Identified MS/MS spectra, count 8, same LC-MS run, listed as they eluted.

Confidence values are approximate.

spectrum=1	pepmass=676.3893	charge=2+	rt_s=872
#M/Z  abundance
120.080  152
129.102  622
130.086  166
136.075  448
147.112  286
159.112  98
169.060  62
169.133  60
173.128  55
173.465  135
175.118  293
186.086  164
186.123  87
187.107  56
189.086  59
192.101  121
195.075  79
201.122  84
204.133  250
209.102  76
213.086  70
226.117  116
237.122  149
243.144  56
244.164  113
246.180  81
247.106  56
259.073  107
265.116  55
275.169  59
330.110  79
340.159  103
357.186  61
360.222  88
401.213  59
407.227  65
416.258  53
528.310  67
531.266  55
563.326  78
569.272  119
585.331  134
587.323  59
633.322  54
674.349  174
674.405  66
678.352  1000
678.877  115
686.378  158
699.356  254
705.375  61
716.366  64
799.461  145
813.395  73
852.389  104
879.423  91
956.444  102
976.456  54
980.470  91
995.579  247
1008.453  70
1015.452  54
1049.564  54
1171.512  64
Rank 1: KNNPVLTGPAGVGK, probability 0.99
Peak identities:
y1	147.112
y2	204.133
y4	360.222
y6	528.310
y7	585.331
y8	686.378
y9	799.461
y11	995.579
b2	243.144
b3	357.186
b11	1049.564
y1-H2O	129.102
y1-NH3	130.086
y2-H2O	186.123
y2-NH3	187.107
b2-NH3	226.117
b3-NH3	340.159

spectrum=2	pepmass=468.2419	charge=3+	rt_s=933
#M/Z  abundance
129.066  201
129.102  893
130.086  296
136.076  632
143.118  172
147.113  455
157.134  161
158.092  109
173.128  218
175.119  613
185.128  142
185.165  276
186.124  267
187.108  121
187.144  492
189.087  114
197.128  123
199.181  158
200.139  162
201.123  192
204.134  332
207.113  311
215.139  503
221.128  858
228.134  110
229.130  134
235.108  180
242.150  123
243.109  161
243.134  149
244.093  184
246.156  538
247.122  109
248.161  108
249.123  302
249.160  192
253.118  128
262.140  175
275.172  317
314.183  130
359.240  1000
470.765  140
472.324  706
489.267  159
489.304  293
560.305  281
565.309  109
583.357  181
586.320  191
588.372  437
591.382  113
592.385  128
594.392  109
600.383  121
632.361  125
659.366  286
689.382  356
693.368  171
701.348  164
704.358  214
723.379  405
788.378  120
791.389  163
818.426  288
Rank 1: AKNEMNDQLIAR, probability 0.99
Peak identities:
y1	175.119
y2	246.156
y3	359.240
y4	472.324
y5	600.383
b2	200.139
b3	314.183
y1-NH3	158.092
y2-NH3	229.130
y5-NH3	583.357

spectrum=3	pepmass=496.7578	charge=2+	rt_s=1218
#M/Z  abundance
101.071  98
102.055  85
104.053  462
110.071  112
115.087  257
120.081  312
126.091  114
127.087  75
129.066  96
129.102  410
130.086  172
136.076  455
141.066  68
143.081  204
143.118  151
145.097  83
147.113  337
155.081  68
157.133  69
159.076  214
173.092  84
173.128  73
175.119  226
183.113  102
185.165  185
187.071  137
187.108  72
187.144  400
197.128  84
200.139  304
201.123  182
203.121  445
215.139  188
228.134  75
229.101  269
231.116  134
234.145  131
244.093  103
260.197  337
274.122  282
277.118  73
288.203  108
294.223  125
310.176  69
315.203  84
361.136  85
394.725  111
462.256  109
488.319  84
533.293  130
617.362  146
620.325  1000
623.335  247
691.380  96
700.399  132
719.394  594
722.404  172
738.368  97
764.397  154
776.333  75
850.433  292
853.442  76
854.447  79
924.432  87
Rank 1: AAMVSASDLK, probability 0.99
Peak identities:
y1	147.113
y2	260.197
y4	462.256
y5	533.293
y6	620.325
y7	719.394
y8	850.433
b2	143.081
b3	274.122
y1-H2O	129.102
y1-NH3	130.086
a2	115.087
internal SASD	361.136
imm(M)	104.053

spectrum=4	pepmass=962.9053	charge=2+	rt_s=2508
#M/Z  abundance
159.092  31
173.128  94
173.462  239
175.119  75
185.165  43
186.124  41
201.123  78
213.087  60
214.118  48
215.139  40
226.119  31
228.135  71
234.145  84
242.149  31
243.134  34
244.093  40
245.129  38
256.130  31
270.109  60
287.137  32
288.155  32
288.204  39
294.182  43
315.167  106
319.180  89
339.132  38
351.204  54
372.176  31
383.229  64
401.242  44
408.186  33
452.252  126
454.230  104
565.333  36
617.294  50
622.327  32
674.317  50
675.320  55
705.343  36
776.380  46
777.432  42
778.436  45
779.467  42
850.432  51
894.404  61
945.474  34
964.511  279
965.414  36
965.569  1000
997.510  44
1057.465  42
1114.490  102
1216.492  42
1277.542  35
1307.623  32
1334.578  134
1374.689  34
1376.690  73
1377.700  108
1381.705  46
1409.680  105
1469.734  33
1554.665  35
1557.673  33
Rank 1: TGPDGYGYGYGYGYGYSK, probability 0.99
Peak identities:
y2	234.145
y4	454.230
y5	617.294
y6	674.317
y8	894.404
y9	1057.465
y10	1114.490
y11	1277.542
y12	1334.578
y14	1554.665
b3	256.130
a3	228.135

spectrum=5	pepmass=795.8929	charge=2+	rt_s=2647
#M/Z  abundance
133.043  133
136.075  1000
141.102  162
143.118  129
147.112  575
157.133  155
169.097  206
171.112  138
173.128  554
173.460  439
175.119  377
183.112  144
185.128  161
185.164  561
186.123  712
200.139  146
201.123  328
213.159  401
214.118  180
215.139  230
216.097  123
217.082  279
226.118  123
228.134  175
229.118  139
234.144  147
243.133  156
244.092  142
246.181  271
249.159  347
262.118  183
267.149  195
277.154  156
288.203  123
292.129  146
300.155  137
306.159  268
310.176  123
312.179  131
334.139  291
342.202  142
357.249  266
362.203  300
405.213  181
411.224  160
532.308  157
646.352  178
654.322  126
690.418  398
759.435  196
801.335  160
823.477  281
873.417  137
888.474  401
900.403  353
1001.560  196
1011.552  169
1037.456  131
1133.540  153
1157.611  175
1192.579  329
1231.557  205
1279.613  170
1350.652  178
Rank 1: SLDNC[+57.0215]IELNGIGASK, probability 0.99
Peak identities:
y1	147.112
y2	234.144
y4	362.203
y6	532.308
y7	646.352
y8	759.435
y9	888.474
y10	1001.560
b2	201.123
b2-H2O	183.112
a2	173.128
internal GAS	216.097
internal GIG	228.134
imm(C(cam))	133.043

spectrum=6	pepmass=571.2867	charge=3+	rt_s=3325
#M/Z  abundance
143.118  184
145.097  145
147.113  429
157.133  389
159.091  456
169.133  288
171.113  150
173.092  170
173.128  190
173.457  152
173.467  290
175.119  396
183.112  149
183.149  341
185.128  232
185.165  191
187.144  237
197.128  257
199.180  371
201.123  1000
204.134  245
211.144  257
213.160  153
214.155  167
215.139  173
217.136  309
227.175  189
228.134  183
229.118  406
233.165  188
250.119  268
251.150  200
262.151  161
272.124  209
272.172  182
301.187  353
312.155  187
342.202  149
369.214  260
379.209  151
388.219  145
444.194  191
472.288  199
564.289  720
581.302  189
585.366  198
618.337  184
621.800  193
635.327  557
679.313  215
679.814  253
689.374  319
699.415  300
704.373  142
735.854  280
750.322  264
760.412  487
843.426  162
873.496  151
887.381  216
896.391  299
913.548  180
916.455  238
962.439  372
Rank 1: QLIDLLEHC[+57.0215]AQESR, probability 0.90
Peak identities:
y1	175.119
y2	262.151
y6	750.322
y7	887.381
y7++	444.194
y10++	621.800
y11++	679.313
y12++	735.854
a2	214.155
y11++ M+1	679.814

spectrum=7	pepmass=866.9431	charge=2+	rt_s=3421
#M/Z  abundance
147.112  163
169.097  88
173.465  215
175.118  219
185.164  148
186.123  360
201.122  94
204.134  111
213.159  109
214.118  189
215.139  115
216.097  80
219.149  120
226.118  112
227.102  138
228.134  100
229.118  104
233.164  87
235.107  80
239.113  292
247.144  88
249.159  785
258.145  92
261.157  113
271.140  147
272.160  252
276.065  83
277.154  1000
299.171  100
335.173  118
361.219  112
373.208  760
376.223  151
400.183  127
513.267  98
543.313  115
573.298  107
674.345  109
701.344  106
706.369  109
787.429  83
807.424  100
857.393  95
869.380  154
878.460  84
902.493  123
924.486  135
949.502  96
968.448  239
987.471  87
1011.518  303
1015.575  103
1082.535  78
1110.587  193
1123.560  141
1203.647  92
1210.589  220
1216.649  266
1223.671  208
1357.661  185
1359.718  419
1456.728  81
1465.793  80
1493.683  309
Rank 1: YLVFSSSAATYGIPEK, probability 0.99
Peak identities:
y1	147.112
y3	373.208
y5	543.313
y6	706.369
y7	807.424
y8	878.460
y9	949.502
y11	1123.560
y12	1210.589
y13	1357.661
y14	1456.728
b2	277.154
b3	376.223
y2-H2O	258.145
a2	249.159

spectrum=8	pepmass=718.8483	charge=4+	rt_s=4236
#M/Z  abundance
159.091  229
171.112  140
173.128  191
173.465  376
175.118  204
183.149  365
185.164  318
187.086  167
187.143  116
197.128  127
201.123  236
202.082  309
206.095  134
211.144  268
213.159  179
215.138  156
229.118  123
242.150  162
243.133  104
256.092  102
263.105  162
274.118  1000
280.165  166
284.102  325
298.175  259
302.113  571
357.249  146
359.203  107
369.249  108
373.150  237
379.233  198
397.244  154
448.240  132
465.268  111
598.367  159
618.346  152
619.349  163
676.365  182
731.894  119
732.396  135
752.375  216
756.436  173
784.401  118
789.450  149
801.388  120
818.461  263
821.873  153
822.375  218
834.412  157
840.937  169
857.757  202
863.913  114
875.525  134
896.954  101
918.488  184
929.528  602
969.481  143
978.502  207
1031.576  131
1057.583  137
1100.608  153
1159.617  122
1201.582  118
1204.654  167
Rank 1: DWAVENGATHYTHWFQPLTGITAEK, probability 0.90
Peak identities:
y4	448.240
y6	618.346
y9	929.528
y9++	465.268
y10	1057.583
y11	1204.654
y23+++	857.757
b2	302.113
b3	373.150
b2-H2O	284.102
a2	274.118
imm(W)	159.091

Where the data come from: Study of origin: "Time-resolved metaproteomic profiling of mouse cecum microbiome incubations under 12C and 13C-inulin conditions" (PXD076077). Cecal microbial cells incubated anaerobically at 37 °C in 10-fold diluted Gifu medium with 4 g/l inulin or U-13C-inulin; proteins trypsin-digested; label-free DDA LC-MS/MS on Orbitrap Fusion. Protein digestion was performed with trypsin. The instrument was Orbitrap Fusion, and the fragmentation method was HCD.